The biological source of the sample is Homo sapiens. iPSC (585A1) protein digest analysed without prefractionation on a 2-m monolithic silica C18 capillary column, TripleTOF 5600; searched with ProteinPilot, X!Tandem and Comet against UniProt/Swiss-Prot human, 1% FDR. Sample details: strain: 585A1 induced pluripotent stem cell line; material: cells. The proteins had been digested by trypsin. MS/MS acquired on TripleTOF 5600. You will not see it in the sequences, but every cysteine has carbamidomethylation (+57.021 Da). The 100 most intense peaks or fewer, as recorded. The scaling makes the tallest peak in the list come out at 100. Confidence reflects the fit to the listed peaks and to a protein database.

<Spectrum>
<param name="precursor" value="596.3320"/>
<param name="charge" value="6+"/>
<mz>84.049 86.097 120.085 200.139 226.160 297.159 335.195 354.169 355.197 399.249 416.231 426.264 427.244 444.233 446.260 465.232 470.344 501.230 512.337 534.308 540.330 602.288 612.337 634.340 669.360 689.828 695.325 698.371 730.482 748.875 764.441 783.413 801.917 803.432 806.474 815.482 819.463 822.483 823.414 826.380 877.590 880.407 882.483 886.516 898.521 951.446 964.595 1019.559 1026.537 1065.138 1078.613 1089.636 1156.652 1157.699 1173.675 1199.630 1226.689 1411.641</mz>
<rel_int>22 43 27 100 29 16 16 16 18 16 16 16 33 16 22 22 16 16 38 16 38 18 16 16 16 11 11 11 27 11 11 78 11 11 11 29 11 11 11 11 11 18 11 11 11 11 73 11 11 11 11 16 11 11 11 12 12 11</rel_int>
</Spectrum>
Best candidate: VRGNLENLFLQCPKPTLQQISHIAQQLGLEK
How sure: fairly high
PTMs: only the fixed ones
Calculated monoisotopic mass: 3571.9297 Da
Error: +5.2 ppm
Share of listed intensity explained: 28%
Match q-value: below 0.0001
Precursor neutral mass: 3571.948 Da
Stretches of unproven order: V1-N4, L8-L10, Q11-I20, S21-I23, A24-L27, G28-K31
Fragment assignments: 86.097 is imm L/I, 335.195 is y6-H2O++, 399.249 is a4, 427.244 is b4, 446.260 is y4, 540.330 is b5, 612.337 is y11++, 634.340 is b11-NH3++, 669.360 is b6, 783.413 is b7, 886.516 is y8, 1026.537 is b9-NH3, 1156.652 is b10